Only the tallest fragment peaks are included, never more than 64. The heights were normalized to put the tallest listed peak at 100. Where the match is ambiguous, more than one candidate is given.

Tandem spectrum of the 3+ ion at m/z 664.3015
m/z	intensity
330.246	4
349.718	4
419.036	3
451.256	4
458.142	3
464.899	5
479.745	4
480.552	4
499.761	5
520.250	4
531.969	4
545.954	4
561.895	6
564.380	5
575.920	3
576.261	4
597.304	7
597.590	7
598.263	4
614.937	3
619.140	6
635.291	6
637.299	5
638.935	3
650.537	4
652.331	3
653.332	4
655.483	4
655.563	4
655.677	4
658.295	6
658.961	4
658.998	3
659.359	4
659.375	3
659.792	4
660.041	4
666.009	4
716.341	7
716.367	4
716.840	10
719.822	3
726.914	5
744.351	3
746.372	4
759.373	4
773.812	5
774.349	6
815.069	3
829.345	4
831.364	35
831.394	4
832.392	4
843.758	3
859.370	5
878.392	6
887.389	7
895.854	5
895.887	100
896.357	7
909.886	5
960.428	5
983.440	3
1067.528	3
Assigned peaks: 597.590 is y14^3, 635.291 is y15^3, 658.295 is parent-H2O^3, 659.792 is y10^2, 716.341 is y11^2, 716.840 is y11^2 M+1, 744.351 is y5, 831.364 is y13^2, 859.370 is y6, 887.389 is y14-NH3^2, 895.887 is y14^2, 960.428 is y7
Suggested sequence: SLEDDIRSDTS(fo)FM(ox)FQR [unlikely]; or SLEDDIRSDT(fo)SFM(ox)FQR [unlikely]
Precursor neutral mass: 1989.883 Da

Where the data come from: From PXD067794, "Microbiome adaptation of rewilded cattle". The sample was prepared from Bos taurus. Experimental condition: material: feces; setting: rewilded free-ranging herd, forest and coastal foraging; extract: microbial cell protein, in-gel tryptic digest. Protease: trypsin. Tandem mass spectra were obtained on timsTOF Pro.